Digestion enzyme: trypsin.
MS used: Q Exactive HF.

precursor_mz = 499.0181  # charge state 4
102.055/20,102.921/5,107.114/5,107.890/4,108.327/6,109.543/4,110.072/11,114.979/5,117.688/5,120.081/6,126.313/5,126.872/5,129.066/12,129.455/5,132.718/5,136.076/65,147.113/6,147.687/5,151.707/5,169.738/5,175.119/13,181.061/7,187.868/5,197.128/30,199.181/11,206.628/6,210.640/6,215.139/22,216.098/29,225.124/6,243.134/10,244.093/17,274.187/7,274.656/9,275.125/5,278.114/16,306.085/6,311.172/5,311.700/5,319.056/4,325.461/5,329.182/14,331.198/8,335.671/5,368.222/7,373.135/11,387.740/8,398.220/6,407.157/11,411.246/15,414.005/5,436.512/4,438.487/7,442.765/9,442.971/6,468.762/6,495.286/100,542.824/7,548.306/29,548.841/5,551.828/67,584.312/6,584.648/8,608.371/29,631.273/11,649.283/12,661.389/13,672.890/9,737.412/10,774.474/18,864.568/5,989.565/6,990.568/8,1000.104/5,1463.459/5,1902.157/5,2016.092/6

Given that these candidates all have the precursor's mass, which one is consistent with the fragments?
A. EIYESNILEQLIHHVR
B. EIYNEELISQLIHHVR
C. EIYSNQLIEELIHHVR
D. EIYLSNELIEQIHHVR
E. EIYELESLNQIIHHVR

Candidate B. Ion types: b and y; matched: 11 for A, 19 for B, 11 for C, 9 for D and 11 for E.

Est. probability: 99%
Matched peaks: 102.055 a1+, 110.072 imm H, 136.076 imm Y, 175.119 y1+, 215.139 a2+, 216.098 SQ internal, 225.124 b2-H2O+, 243.134 b2+, 244.093 NE internal, 274.187 y2+, 274.656 y4++, 275.125 HH internal, 278.114 YN internal, 311.172 ISQ-H2O internal, 329.182 ISQ internal, 331.198 y5++, 368.222 y9+++, 373.135 NEE internal, 387.740 y6++, 407.157 YNE internal, 411.246 y3+, 438.487 y14++++, 495.286 y8++, 542.824 y9-H2O++, 548.306 y4+, 551.828 y9++, 584.312 y14+++, 584.648 y14+++ isotope, 608.371 y10++, 631.273 b5-H2O+, 649.283 b5+, 661.389 y5+, 672.890 y11++, 737.412 y12++, 774.474 y6+, 989.565 y8+